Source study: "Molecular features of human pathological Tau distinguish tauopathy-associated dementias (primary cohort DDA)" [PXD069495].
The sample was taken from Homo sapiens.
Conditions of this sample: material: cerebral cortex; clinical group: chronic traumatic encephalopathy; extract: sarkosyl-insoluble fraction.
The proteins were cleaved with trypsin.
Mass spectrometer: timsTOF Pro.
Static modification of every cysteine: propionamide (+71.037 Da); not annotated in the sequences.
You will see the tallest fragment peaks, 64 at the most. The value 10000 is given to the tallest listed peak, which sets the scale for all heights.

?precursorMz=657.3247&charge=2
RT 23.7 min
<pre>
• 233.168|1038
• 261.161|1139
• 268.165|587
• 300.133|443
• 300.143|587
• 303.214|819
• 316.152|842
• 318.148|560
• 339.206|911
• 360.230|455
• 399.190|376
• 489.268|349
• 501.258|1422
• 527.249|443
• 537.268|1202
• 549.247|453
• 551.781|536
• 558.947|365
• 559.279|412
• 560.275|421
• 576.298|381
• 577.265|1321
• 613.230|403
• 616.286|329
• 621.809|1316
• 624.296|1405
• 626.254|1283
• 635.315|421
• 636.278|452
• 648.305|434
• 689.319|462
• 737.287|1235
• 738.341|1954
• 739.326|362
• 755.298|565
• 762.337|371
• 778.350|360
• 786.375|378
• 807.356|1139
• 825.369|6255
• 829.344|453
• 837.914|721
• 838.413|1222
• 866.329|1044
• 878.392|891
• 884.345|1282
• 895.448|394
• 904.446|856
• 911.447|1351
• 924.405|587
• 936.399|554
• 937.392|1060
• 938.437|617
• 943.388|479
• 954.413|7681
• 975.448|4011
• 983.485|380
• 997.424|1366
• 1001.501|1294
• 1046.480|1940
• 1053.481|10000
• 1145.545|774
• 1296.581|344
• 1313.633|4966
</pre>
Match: APVAPTEAPDM(+15.99)AK - firm
Formula: C56H92N14O20S | Theoretical neutral mass: 1312.6333 Da | Explained intensity: 24% | Bond coverage: 7 of 12 | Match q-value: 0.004 | From protein: Protein unc-13 homolog A (UNC13A, Q9UPW8) | Position in protein: 388-400
Matched peaks:
- 577.265: y(5)+
- 648.305: y(6)+
- 878.392: y(8)+
- 975.448: y(9)+
- 1046.480: y(10)+
- 1145.545: y(11)+
- 621.809: y(12)++
- 268.165: b(3)+
- 339.206: b(4)+
- 911.447: y(9)-CH4SO+
- 1313.633: precursor+